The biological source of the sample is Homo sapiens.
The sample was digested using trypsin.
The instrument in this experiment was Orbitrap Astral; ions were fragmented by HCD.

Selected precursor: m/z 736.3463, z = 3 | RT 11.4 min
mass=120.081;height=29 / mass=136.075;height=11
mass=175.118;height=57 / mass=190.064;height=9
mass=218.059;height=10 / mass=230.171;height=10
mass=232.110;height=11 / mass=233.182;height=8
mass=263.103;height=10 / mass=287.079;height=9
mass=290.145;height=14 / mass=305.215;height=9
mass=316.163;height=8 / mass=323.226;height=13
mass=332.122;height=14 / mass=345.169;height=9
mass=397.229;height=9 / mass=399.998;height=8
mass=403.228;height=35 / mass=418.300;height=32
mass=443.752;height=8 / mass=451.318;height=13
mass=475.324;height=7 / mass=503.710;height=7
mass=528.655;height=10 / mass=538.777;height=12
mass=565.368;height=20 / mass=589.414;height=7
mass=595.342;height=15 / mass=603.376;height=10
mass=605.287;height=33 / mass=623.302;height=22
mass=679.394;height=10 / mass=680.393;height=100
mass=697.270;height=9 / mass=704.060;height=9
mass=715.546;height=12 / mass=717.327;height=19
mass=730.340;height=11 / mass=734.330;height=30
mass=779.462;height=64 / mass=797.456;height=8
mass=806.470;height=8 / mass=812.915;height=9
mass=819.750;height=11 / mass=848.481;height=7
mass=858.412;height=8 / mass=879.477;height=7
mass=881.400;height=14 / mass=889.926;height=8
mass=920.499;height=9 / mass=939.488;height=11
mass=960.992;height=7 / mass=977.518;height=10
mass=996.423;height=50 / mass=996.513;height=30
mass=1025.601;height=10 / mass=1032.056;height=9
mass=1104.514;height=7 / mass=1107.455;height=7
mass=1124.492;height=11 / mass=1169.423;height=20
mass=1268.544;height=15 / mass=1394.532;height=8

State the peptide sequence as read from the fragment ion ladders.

The precursor ion at m/z 736.3463 carries charge 3+, so its neutral mass is 2206.017 Da.

Take water plus a proton (19.018) as the start and read the y series from the C-terminus:
y1 175.118: +156.100 = R
y2 290.145: +115.027 = D
y3 403.228: +113.083 = L/I
y5 605.287: +202.059 = perhaps A + M, or D + S (order unknown)
y6 734.330: +129.043 = E
y7 881.400: +147.070 = F
y8 996.423: +115.023 = D
y9 1124.492: +128.069 = Q
y11 1268.544: +144.052 = perhaps G + S (order unknown)
What is left from the last y ion to MH+: 938.48 = a gap (residues unknown)

b ladder, read from the N-terminal end, beginning with a proton (1.007):
b1 418.300: +417.293 = L/I with the terminal +304.21
b2 565.368: +147.068 = F
b3 680.393: +115.025 = D
b4 779.462: +99.069 = V
b5 939.488: +160.026 = C(+57.02)
b6 996.513: +57.025 = G

Between the cleavages of b 996.513 and y 1124.492, by the precursor mass: 87.03 = S

These steps get as far as [TMTpro]-LFDVC[Carbamidomethyl]GSQDFE(202.059 Da)LDR, leaving the gaps open. Read L as L or I.

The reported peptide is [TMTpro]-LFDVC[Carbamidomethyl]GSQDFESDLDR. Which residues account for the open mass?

- SD: calculated 202.059, observed 202.059
Peptide mass: 2206.017 Da (calculated).

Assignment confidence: 0.99
Peak labels: 120.08 is immonium F | 175.12 is y1 | 190.06 is int. C[Carbamidomethyl]G-CO | 218.06 is int. C[Carbamidomethyl]G | 263.10 is int. FD | 290.15 is y2 | 305.22 is cleaved tag | 403.23 is y3 | 418.30 is b1 | 565.37 is b2 | 605.29 is y5 | 680.39 is b3 | 730.34 is parent-H2O+++ | 734.33 is y6 | 779.46 is b4 | 881.40 is y7 | 939.49 is b5 | 996.42 is y8 | 996.51 is b6 | 1107.46 is y9-NH3 | 1124.49 is y9 | 1268.54 is y11